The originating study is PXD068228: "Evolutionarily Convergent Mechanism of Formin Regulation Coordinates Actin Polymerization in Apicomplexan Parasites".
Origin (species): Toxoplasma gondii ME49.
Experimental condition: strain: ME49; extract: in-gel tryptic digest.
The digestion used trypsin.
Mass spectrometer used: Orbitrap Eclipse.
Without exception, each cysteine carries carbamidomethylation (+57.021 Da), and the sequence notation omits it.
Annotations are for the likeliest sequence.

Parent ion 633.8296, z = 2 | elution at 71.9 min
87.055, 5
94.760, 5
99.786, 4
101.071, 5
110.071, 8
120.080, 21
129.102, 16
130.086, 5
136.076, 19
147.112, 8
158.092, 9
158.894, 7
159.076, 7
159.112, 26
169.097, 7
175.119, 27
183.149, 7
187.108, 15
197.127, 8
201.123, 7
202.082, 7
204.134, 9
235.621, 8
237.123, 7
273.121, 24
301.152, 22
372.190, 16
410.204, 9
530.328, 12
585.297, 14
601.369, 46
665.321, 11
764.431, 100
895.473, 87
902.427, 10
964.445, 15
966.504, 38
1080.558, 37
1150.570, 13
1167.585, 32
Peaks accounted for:
y1	175.119
y4	530.328
y5	601.369
y6	764.431
y7	895.473
y8	966.504
y9	1080.558
y10	1167.585
b2	187.108
b3	301.152
b4	372.190
y1-NH3	158.092
y10-NH3	1150.570
b2-H2O	169.097
a2	159.112
int SN	202.082
int SNA	273.121
N immonium	87.055
Y immonium	136.076
Leading candidate: VSNAMYAILER (0.99)
PTMs: none
Theoretical neutral mass: 1265.6438 Da
Error: +0.7 ppm
Intensity explained: 74%
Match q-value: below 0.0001
Protein match: Adenylosuccinate lyase, putative (TGME49_277760, A0A125YIR0)
Position in protein: 516-526
Protein's organism: Toxoplasma gondii
Measured neutral mass: 1265.645 Da
Order not shown by the fragments: I8-E10